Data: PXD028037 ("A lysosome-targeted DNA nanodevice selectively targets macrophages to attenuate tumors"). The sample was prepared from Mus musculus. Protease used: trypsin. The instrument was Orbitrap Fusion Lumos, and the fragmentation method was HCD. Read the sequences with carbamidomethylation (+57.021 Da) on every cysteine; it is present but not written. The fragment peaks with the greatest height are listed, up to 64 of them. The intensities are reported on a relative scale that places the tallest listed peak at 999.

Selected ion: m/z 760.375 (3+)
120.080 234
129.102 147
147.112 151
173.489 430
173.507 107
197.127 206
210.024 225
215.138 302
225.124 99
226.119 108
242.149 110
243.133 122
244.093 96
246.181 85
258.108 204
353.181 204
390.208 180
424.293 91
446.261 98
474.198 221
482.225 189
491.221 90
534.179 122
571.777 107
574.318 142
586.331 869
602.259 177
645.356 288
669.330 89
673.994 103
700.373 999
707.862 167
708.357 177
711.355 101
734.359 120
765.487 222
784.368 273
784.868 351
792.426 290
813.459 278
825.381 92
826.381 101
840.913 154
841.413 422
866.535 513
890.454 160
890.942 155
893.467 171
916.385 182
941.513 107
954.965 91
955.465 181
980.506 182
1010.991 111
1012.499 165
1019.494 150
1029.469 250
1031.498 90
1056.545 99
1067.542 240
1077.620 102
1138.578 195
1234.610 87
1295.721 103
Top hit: ELQEVITMTSQELEESREK
Match confidence: strong
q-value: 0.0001 | Species: Mus musculus | Measured neutral mass: 2278.103 Da | Order not fixed by the main ion series: E1-L2, E4-V5, T7-T9, S10-Q11, L13-E18
Peak identities:
  129.102 y1-H2O
  147.112 y1
  215.138 a2
  225.124 b2-H2O
  243.133 b2
  353.181 b3-H2O
  482.225 b4-H2O
  784.368 y13++
  784.868 y13++ iso1
  840.913 y14++
  890.454 y7
  954.965 y16++
  955.465 y16++ iso1
  1019.494 y8
  1234.610 y10